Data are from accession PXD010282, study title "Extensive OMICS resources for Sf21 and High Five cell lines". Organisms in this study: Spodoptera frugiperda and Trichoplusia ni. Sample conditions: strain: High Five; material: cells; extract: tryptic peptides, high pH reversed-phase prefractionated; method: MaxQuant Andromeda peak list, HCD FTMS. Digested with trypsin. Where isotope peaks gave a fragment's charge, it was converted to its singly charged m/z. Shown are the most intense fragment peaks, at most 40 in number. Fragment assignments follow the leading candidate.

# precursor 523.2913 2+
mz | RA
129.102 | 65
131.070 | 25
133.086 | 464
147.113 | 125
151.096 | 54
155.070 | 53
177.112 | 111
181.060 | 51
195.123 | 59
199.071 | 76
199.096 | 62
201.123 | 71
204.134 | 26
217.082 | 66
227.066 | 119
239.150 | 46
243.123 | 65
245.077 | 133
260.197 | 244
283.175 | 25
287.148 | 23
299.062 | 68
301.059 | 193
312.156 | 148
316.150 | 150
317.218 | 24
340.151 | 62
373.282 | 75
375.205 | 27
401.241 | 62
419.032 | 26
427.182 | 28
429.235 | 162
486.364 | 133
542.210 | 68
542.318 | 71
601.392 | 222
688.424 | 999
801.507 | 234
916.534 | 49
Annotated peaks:
129.102: y1-H2O
147.113: y1
201.123: internal IS
217.082: a2
227.066: b2-H2O
245.077: b2
260.197: y2
316.150: internal DIS
340.151: b3-H2O
373.282: y3
427.182: b4-H2O
429.235: internal ISDL
486.364: y4
542.210: b5-H2O
601.392: y5
688.424: y6
801.507: y7
916.534: y8
Sequence: EDISDLILK
Certainty: 0.99
Also possible: none in contention
Formula: C46H80N10O17
Monoisotopic mass: 1044.5703 Da
Cleavages seen: 8 of 8
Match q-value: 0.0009
From protein: Uncharacterized protein LOC113502899 isoform X1 (LOC113502899, A0A7E5WI57)
Position in protein: 306-314
Protein's organism: Trichoplusia ni
Observed mass: 1044.568 Da
Residues whose order the peaks leave open: none